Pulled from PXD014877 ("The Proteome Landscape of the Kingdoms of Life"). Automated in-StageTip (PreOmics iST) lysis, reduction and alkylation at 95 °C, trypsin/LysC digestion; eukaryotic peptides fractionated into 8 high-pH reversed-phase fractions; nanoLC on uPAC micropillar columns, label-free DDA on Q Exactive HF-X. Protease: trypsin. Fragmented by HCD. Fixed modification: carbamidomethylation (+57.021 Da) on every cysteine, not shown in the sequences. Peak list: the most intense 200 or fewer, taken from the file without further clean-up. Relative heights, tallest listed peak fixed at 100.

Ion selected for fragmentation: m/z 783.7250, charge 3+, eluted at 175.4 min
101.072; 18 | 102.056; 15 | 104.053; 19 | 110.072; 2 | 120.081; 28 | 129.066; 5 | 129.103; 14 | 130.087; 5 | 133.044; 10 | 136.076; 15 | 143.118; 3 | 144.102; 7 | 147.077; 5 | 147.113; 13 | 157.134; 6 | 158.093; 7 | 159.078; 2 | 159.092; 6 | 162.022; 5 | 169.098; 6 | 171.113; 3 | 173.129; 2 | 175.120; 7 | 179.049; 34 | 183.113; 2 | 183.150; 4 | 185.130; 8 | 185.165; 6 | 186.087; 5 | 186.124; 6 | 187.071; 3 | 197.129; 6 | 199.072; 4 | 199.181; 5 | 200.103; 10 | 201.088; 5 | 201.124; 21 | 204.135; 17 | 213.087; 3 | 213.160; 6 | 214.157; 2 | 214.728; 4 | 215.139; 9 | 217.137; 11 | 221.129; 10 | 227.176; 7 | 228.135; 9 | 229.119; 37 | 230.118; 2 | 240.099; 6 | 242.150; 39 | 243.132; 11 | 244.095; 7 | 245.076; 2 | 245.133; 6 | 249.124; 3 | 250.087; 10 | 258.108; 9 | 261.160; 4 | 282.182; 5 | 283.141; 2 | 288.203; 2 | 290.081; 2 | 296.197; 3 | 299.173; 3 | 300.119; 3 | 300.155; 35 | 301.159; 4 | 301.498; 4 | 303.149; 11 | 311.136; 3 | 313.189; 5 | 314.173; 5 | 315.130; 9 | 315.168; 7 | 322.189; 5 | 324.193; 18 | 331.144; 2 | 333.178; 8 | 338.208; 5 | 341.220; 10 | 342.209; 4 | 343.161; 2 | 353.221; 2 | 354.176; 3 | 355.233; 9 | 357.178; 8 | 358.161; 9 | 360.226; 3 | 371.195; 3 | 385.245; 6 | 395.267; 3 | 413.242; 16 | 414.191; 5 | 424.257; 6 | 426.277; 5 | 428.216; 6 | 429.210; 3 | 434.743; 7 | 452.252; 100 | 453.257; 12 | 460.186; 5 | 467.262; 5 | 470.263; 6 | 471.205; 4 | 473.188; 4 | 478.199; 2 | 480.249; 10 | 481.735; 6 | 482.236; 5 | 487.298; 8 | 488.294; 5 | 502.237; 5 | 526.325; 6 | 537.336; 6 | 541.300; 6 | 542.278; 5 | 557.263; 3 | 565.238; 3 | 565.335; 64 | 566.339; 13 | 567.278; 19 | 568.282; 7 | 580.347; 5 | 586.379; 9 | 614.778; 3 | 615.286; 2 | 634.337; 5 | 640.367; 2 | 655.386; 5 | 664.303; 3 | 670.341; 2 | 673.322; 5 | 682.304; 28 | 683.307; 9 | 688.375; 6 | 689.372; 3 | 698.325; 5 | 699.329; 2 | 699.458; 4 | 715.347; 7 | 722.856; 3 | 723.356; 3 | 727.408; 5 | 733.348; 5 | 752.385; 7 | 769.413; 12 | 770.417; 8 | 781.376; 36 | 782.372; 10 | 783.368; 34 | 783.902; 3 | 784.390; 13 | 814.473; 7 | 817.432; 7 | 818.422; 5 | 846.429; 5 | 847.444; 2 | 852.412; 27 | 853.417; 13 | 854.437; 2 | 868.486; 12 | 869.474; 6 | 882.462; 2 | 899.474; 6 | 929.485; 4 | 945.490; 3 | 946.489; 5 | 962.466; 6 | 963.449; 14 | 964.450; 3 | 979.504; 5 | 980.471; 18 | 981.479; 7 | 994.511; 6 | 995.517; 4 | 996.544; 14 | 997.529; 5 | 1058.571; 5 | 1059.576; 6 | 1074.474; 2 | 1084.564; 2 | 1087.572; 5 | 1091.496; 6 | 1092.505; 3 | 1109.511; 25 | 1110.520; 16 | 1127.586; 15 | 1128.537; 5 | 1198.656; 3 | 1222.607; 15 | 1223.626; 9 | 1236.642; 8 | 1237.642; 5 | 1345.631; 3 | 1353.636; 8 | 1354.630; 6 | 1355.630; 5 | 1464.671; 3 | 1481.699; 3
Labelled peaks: 147.113 y1, 204.135 y2, 333.178 y3, 480.249 y4, 567.278 y5, 682.304 y6, 781.376 y7, 852.412 y8, 980.471 y9, 1109.511 y10, 1222.607 y11, 1353.636 y12, 1481.699 y13, 229.119 b2, 300.155 b3, 413.242 b4, 526.325 b5, 769.413 b7, 868.486 b8, 996.544 b9, 1127.586 b10, 129.103 y1-H2O, 130.087 y1-NH3, 186.124 y2-H2O, 315.168 y3-H2O, 664.303 y6-H2O, 962.466 y9-H2O, 963.449 y9-NH3, 481.735 y9-H2O^2, 1091.496 y10-H2O, 1464.671 y13-NH3, 752.385 b7-NH3, 979.504 b9-NH3, 1223.626 b11-NH3, 201.124 a2, 385.245 a4, 143.118 int AV-CO, 157.134 int AI-CO, 159.078 int EG-CO, 171.113 int AV, 185.130 int AI, 187.071 int EG, 199.181 int IL-CO, 200.103 int QA, 201.088 int EA, 217.137 int ML-CO, 227.176 int IL, 228.135 int VQ, 240.099 int EQ-H2O, 244.095 int EN, 245.133 int ML, 258.108 int EQ, 299.173 int QAV, 314.173 int EAI, 343.161 int ENV, 357.178 int LEN, 371.195 int LEQ, 428.216 int EQAV, 470.263 int ILEN, 502.237 int QMLE, 101.072 immonium Q, 102.056 immonium E, 104.053 immonium M, 120.081 immonium F, 301.159 b3+i, 482.236 y9-H2O^2+i, 568.282 y5+i, 683.307 y6+i, 770.417 b7+i, 853.417 y8+i, 964.450 y9-NH3+i, 981.479 y9+i, 1092.505 y10-H2O+i, 1110.520 y10+i, 1354.630 y12+i, 1355.630 y12+2i
Peptide: VEAILENVQMLEQAVDSFEGK [confident, 99%]
PTMs: none
Theoretical neutral mass: 2348.1570 Da
Intensity explained: 47%
Bonds covered: 18 of 20
From protein: BAG cochaperone 3 (BAG3, A0A8V0X9C2)
Protein positions: 392-412
Neutral mass: 2348.153 Da